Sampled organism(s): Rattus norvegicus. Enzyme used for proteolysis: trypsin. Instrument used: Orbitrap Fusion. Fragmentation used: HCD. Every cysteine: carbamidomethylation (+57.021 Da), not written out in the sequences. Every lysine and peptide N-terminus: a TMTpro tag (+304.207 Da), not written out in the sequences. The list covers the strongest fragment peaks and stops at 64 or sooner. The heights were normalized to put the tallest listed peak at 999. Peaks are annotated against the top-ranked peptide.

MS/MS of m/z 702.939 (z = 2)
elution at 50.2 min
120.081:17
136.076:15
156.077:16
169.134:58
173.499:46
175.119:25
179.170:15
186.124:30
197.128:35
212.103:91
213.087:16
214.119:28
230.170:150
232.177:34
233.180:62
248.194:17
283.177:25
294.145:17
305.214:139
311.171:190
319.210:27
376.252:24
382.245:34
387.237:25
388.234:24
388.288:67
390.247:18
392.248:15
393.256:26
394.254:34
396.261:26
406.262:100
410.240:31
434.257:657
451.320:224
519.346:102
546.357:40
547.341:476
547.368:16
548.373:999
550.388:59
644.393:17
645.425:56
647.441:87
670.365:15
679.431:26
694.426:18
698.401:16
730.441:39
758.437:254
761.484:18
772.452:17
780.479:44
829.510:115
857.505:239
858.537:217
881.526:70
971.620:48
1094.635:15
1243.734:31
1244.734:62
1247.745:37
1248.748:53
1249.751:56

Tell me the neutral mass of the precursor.
1403.863 Da, i.e. (m/z − 1.00728) × 2.

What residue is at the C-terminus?
K = lysine.

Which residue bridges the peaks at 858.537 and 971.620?
The gap amounts to 113.083; the matching residue is leucine or isoleucine (L/I) at residue mass 113.084.

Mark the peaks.
169.134: internal-VP-CO
186.124: internal-NV-CO
197.128: internal-VP
212.103: internal-PN
214.119: internal-NV
305.214: cleaved tag
311.171: internal-PNV
406.262: a(1)
434.257: b(1)
451.320: y(1)
519.346: a(2)
547.341: b(2)
548.373: y(2)
644.393: b(3)
647.441: y(3)
694.426: p-NH3++
730.441: a(4)
758.437: b(4)
761.484: y(4)
829.510: a(5)
857.505: b(5)
858.537: y(5)
971.620: y(6)

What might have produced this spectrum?
ELPNVPK
Confidence: 0.99

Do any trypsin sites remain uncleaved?
No.